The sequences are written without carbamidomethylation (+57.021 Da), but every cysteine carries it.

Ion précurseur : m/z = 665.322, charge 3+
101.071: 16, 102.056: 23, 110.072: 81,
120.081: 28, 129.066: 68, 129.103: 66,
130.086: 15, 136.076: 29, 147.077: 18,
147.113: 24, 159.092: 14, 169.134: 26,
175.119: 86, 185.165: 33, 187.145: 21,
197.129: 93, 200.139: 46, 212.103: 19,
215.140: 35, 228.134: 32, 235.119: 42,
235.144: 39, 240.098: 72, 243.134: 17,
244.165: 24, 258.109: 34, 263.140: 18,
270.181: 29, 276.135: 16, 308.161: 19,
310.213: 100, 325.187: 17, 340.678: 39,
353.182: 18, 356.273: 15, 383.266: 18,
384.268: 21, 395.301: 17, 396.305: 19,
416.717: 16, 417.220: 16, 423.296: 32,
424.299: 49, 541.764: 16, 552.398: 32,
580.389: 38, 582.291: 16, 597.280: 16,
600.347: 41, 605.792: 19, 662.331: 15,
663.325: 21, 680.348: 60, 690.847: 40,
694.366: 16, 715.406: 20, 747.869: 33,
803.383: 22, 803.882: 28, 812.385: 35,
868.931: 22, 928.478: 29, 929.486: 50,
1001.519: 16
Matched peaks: 175.119 [y1 +R], 680.348 [y5], 340.678 [y5++], 541.764 [y9++], 605.792 [y10++ +Q], 662.331 [y11++ +L], 690.847 [y12++ +G], 747.869 [y13++ +N], 812.385 [y14++ +E], 868.931 [y15++ +I], 258.109 [b2 +EQ], 663.325 [y5-NH3], 597.280 [y10-NH3++], 803.383 [y14-H2O++], 803.882 [y14-NH3++], 240.098 [b2-H2O], 353.182 [b3-H2O], 102.056 [a1], 101.071 [immonium Q], 136.076 [immonium Y]
Proposed sequence: EQIENGLQSVTDGEYRR (0.99)
Mods: none
Monoisotopic mass: 1992.9501 Da
Observed mass: 1992.944 Da

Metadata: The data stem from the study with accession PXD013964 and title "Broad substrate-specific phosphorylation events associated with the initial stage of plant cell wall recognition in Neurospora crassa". Sample: Neurospora crassa. Recorded for this sample: strain: FGSC 2489; genotype: wild type; medium: Vogel's salts, pre-grown on 2% sucrose; treatment: D-galacturonic acid + L-rhamnose; dose: 1 mM each; time: 2 minute. The proteins were cleaved with trypsin. Acquisition instrument: Q Exactive.